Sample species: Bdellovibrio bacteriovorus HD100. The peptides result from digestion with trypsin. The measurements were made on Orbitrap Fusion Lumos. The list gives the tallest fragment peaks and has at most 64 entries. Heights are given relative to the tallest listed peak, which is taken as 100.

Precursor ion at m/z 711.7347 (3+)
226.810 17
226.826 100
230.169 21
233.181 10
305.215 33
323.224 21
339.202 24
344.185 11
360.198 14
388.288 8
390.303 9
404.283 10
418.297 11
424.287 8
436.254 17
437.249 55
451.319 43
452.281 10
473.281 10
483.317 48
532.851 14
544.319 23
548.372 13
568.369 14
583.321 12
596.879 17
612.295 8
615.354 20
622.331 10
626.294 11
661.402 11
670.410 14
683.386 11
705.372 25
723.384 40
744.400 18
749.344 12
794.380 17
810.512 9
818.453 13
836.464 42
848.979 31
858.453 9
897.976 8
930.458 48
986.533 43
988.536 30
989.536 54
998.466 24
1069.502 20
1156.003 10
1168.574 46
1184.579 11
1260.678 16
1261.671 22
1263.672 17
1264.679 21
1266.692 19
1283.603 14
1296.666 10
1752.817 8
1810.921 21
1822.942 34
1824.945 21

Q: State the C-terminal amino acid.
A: Arginine, i.e. R.

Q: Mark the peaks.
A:
ion	m/z
y3	437.249
y8	794.380
y10	998.466
y11	1069.502
y12	1168.574
y13	1283.603
y14^2	858.453
b1	418.297
b3^2	483.317
b4^2	532.851
b5^2	568.369
b6^2	596.879
b7^2	670.410
b12^2	848.979
b7-18^2	661.402
a1	390.303
intact tag	305.215

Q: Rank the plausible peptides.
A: [+304.2071]-LK[+304.2071]DVAGFGGGADYVR (prob. 99%)